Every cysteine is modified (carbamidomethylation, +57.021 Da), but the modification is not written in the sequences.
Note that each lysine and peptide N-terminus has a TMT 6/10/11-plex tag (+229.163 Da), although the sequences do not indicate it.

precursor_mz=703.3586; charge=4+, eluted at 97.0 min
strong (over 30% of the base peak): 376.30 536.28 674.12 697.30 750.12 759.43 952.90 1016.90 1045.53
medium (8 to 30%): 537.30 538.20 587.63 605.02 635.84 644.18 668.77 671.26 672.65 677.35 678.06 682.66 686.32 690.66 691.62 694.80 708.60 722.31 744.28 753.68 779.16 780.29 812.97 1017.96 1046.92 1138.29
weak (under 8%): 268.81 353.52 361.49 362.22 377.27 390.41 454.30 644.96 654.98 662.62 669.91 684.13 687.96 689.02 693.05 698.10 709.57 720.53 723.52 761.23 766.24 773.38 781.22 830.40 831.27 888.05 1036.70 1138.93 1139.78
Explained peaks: 376.30 is y1 +K, 536.28 is y2 +C, 268.81 is y2²⁺, 722.31 is y3 +W, 779.16 is y4 +G, 390.41 is y4²⁺, 454.30 is y5²⁺ +Q, 587.63 is b7²⁺, 644.18 is b8²⁺ +I, 708.60 is b9²⁺ +E, 830.40 is b11²⁺ +DE, 888.05 is b12²⁺ +D, 952.90 is b13²⁺ +E, 1016.90 is b14²⁺ +Q, 1138.29 is b16²⁺ +GW, 697.30 is b5-H2O, 377.27 is y1 iso1, 537.30 is y2 iso1
Best hit: AGDELTKIEDEDEQGWCK
Assignment confidence: 0.99
Mods: only the fixed ones
Precursor mass error: +0.1 ppm
Explained intensity: 37%
Cleavages seen: 10 of 17
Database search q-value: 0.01
From protein: Protein kinase C and casein kinase substrate in neurons protein 2 (Pacsin2, Q9WVE8)
Protein positions: 449-466
Protein's organism: Mus musculus
Residues whose order the peaks leave open: A1-K7, D10-E11

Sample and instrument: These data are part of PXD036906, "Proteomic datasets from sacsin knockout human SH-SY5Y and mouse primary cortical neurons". Sample organism: Mus musculus. The digest was prepared with trypsin. Method used for fragmentation: CID. MS2 resolution: low (0.5 m/z tolerance).